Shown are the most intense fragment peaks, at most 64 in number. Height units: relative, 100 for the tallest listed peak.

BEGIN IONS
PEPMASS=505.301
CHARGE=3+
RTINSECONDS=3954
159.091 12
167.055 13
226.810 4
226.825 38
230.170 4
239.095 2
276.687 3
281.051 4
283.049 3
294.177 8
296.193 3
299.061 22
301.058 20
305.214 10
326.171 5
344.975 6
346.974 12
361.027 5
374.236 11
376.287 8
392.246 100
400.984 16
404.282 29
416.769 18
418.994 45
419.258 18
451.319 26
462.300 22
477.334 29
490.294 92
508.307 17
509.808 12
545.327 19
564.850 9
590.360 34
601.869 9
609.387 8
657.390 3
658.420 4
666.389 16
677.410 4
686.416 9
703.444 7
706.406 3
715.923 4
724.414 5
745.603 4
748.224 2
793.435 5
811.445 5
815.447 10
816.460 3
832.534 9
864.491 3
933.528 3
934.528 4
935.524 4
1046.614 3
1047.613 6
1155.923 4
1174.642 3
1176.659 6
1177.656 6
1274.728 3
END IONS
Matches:
  (tmtpro)-VWISDGTK(tmtpro), very strong
Matched intensity: 19%
Bonds covered: 7 of 7
Protein match: Uncharacterized protein (Bd1791, Q6MM53)
Measured neutral mass: 1512.881 Da
Order taken from the database: none
Peak annotations: imm W at 159.091; y2++ at 276.687; y3-H2O++ at 296.193; cleaved tag at 305.214; a1 at 376.287; b1 at 404.282; y1 at 451.319; b2 at 590.360; y3 at 609.387; b3 at 703.444; y4-H2O at 706.406; y4 at 724.414; y5-H2O at 793.435; y5 at 811.445

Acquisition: The sample under study is from Bdellovibrio bacteriovorus HD100. Conditions of this sample: strain: HD100 and K-12 MG1655; material: cell pellet; genotype: wild type; medium: Ca/HEPES buffer. Enzyme: trypsin. Spectra were acquired on Orbitrap Fusion Lumos.